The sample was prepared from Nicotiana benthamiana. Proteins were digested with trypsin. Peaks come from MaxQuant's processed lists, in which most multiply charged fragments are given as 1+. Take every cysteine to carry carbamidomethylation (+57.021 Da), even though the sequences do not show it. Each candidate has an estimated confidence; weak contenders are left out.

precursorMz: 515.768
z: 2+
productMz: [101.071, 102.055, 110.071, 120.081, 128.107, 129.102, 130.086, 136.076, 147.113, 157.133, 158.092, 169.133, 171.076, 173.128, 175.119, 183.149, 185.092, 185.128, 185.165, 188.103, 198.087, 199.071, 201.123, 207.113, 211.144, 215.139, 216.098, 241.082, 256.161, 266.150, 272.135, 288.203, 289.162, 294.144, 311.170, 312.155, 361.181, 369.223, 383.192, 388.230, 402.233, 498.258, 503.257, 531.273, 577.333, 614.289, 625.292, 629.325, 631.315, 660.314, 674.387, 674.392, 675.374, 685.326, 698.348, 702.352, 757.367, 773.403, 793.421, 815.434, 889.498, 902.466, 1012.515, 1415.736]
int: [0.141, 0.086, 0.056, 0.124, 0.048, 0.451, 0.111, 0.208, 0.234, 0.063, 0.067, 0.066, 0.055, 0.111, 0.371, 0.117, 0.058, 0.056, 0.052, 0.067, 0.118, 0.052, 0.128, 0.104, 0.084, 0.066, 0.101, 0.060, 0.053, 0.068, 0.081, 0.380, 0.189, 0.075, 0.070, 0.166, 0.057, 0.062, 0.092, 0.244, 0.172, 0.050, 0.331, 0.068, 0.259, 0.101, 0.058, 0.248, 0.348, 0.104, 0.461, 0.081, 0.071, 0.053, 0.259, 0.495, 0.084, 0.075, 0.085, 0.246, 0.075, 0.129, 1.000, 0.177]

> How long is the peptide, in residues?
The peptide has 10 residues.

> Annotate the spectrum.
702.352 (y7); 175.119 (y1); 631.315 (y6); 503.257 (y5); 815.434 (y8); 388.230 (y4); 289.162 (y3); 312.155 (b3-NH3); 101.071 (a1); 902.466 (y9); 198.087 (b2-H2O); 216.098 (b2); 614.289 (y6-NH3); 383.192 (b4-NH3); 272.135 (y3-NH3); 311.170 (b3-H2O); 188.103 (a2); 158.092 (y1-NH3); 625.292 (b6-H2O); 685.326 (y7-NH3); 199.071 (b2-NH3)

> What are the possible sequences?
QSLAQDVGGR - confident, 99%